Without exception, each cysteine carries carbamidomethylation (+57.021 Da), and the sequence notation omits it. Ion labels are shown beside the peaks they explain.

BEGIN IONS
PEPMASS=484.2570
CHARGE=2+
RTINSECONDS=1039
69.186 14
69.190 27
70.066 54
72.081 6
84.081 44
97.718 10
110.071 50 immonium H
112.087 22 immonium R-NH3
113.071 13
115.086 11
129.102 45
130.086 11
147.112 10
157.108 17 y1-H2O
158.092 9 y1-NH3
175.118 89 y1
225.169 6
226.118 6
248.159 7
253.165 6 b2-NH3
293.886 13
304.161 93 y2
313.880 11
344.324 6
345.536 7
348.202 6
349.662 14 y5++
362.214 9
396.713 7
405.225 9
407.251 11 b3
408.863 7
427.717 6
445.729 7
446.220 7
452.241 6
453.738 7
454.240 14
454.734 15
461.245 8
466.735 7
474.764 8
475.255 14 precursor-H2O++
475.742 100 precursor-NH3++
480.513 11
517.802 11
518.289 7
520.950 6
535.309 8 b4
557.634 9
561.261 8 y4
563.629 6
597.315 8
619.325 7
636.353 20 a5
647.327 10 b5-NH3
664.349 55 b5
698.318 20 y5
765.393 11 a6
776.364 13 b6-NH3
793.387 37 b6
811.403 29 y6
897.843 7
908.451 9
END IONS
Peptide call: RLHQEER
Assignment confidence: 99%
Modifications: none | Elemental formula: C39H66N16O13 | Calculated monoisotopic mass: 966.4995 Da | Error: -0.1 ppm | Intensity explained: 56% | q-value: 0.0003 | From protein: Septin-10 (SEPTIN10, Q9P0V9) | Position in protein: 397-403 | Neutral mass: 966.499 Da

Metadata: The origin of the sample is Homo sapiens. Digested with trypsin. Mass spectrometer: Q Exactive. Fragmentation method: HCD.